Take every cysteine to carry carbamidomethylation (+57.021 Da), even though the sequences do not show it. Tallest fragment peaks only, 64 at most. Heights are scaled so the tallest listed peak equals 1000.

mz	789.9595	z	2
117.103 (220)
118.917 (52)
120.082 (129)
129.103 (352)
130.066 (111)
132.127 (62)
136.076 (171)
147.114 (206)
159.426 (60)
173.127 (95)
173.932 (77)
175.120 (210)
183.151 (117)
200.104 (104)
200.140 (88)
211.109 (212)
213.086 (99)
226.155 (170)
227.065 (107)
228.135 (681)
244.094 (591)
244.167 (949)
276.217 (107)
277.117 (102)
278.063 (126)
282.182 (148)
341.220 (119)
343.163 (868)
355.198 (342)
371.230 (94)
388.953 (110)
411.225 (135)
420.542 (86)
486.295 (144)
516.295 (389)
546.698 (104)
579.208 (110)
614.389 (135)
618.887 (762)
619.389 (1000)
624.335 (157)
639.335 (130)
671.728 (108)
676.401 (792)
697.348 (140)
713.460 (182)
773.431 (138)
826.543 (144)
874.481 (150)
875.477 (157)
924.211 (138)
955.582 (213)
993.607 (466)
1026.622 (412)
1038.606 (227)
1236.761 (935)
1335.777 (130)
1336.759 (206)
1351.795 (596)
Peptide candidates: {"VQDPLAELVKIEPK": "confident"}
Theoretical neutral mass: 1577.9029 Da; Intensity explained: 69%; From protein: S1 RNA-binding domain-containing protein 1 (SRBD1, Q8N5C6); Protein positions: 662-675; Species: Homo sapiens; Precursor neutral mass: 1577.904 Da
Interpreted peaks: 129.103 y1-H2O, 147.114 y1, 200.140 a2, 211.109 b2-NH3, 213.086 internal DP, 226.155 y2-H2O, 228.135 b2, 244.094 internal QD, 244.167 y2, 282.182 internal PLA, 343.163 b3, 355.198 y3-H2O, 371.230 internal KIE, 411.225 internal PLAE, 486.295 y4, 614.389 y5, 618.887 y11(2+), 619.389 y11(2+) iso1, 624.335 b6, 676.401 y12(2+), 713.460 y6, 826.543 y7, 955.582 y8, 1026.622 y9, 1236.761 y11, 1351.795 y12

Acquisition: The sample originates from Homo sapiens. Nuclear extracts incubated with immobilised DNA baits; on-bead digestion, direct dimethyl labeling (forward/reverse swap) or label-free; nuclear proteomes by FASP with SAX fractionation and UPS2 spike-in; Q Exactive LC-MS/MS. The sample: treatment: SP1 motif DNA; method: label-free; reduction/alkylation: TCEP and MMTS. Protein cleavage by trypsin. The fragments were produced by HCD.